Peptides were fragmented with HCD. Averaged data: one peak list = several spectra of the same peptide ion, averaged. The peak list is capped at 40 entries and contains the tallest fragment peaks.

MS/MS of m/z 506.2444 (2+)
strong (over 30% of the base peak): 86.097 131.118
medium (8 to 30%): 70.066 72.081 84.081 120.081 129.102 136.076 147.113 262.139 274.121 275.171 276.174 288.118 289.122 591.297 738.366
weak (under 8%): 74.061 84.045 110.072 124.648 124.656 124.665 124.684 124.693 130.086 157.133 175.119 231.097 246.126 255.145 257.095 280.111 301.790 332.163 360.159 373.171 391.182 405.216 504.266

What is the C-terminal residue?
Residue: lysine (K).

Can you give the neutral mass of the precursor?
Taking the proton mass 1.00728 off the m/z and then multiplying by 2 gives 1010.474 Da.

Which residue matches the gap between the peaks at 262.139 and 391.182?
Delta = 129.043; match: glutamate (E) (residue mass 129.043).

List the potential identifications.
LC(cam)FSLEDK
ID confidence: 99%

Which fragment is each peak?
E-H2O immonium at 84.045 | K-NH3 immonium at 84.081 | L/I immonium at 86.097 | F immonium at 120.081 | y1-H2O at 129.102 | y1-NH3 at 130.086 | y1 at 147.113 | a2 at 246.126 | y2 at 262.139 | b2 at 274.121 | y3-H2O at 373.171 | y3 at 391.182 | y4 at 504.266 | y5 at 591.297 | y6 at 738.366

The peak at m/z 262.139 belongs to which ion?
Peak m/z 262.139 -> y2: the last 2 residues (DK), charge 1+.